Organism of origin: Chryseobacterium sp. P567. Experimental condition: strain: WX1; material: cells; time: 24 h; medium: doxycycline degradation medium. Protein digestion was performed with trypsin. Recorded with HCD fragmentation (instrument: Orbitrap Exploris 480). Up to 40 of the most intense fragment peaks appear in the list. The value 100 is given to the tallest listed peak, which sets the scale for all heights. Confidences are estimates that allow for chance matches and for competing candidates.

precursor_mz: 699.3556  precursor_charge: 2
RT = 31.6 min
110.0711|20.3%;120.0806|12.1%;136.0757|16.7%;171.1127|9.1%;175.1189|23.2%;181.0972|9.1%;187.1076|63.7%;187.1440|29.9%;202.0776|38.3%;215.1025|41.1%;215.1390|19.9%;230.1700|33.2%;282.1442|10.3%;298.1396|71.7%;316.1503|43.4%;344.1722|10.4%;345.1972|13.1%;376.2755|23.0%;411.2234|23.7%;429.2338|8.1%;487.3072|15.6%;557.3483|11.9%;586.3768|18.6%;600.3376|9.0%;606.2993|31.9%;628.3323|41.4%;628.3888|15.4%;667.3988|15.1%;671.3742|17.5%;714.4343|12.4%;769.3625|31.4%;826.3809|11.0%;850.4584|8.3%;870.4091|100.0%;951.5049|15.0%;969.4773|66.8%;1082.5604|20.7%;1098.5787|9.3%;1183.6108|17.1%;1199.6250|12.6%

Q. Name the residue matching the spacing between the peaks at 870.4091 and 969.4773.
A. A residue mass of 99.0684, that of valine (V), matches the observed gap of 99.0682.

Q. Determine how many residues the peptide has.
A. It has 12 residues.

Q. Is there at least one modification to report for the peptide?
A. The answer is no.

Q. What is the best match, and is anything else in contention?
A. DVTLVTYGSTWR
Confidence: secure, 99%
Competing matches: none

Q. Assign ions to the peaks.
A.
m/z 175.1189: y1
m/z 606.2993: y5
m/z 769.3625: y6
m/z 870.4091: y7
m/z 969.4773: y8
m/z 1082.5604: y9
m/z 1183.6108: y10
m/z 215.1025: b2
m/z 316.1503: b3
m/z 429.2338: b4
m/z 344.1722: y2-17
m/z 298.1396: b3-18
m/z 411.2234: b4-18
m/z 187.1076: a2
m/z 187.1440: int. TL-28
m/z 215.1390: int. TL
m/z 136.0757: imm(Y)

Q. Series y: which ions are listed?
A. y1, y5, y6, y7, y8, y9 and y10.